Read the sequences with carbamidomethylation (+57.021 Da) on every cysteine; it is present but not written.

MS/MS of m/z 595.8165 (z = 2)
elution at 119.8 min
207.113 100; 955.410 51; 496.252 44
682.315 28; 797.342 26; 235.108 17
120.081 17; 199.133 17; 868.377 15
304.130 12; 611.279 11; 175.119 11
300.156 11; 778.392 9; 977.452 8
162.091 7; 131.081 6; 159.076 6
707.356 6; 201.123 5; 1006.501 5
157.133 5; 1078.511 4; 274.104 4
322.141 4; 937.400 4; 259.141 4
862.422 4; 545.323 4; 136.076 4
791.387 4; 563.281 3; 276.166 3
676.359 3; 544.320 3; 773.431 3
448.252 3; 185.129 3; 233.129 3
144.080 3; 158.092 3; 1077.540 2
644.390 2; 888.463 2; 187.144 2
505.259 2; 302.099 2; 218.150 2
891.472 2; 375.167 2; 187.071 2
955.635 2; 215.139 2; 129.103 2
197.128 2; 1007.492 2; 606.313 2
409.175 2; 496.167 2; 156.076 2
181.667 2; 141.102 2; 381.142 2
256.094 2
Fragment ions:
129.103  y(1)-H2O
157.133  a(2)
185.129  b(2)
201.123  y(2)-NH3
218.150  y(2)
300.156  b(3)
505.259  y(5)
606.313  y(6)
707.356  y(7)
778.392  y(8)
891.472  y(9)
1006.501  y(10)
1077.540  y(11)
Leading candidate: LADIATTSAEAK (very likely, 90%)
Elemental formula: C50H87N13O20
Bond coverage: 8 of 11
Species: Mycobacterium tuberculosis
Measured neutral mass: 1189.618 Da
Peptide ends: one end was not made by the enzyme
Residues whose order the peaks leave open: S8-E10, A11-K12

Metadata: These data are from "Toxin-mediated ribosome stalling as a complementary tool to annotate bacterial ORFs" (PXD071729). The sample comes from Mycobacterium tuberculosis H37Rv. The protease used was trypsin. Acquisition instrument: Orbitrap Eclipse.